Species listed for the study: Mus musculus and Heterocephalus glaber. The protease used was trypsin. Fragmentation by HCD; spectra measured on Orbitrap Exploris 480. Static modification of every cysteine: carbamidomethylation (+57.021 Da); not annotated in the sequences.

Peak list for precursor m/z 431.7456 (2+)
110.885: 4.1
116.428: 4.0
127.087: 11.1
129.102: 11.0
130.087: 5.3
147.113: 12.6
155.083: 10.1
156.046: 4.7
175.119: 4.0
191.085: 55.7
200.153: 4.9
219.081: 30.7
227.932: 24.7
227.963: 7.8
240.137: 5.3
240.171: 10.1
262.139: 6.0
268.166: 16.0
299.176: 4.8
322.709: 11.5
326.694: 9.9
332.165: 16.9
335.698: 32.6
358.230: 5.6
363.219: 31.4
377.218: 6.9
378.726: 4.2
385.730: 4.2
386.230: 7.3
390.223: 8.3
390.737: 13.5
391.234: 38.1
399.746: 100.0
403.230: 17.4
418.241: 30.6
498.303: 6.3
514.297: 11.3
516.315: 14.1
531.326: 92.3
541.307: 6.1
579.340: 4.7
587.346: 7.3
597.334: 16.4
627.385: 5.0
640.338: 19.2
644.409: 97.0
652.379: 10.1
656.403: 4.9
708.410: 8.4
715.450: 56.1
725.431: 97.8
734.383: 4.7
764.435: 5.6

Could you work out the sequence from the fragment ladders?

Precursor neutral mass is 861.477 Da (m/z 431.7456, charge state 2+).

y-ion series, C-terminus onward, starting at 19.018 (water plus a proton):
y1 147.113: +128.095 = K
y2 262.139: +115.026 = D
y3 418.241: +156.102 = R
y4 531.326: +113.085 = L/I
y5 644.409: +113.083 = L/I
y6 715.450: +71.041 = A
The whole peptide (MH+) lies 147.03 above the last y ion, matching M(+15.99)

The b-ion series, read from the N-terminus, with a start of 1.007 (one proton):
b2 219.081: +218.074 = tentatively A + M(+15.99), or M + S, order unknown
b3 332.165: +113.084 = L/I

The sequence assigned to this spectrum is M[Oxidation]ALIRDK, and its computed mass is 861.474 Da. These steps cannot tell L from I.

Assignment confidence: 99%
Annotated peaks: 129.102: y1-H2O; 130.087: y1-NH3; 147.113: y1; 155.083: b2-CH4SO; 191.085: a2; 219.081: b2; 262.139: y2; 268.166: b3-CH4SO; 322.709: y5²⁺; 332.165: b3; 358.230: y6²⁺; 399.746: parent-CH4SO²⁺; 418.241: y3; 498.303: int. LIRD; 514.297: y4-NH3; 531.326: y4; 627.385: y5-NH3; 644.409: y5; 652.379: b6-CH4SO; 715.450: y6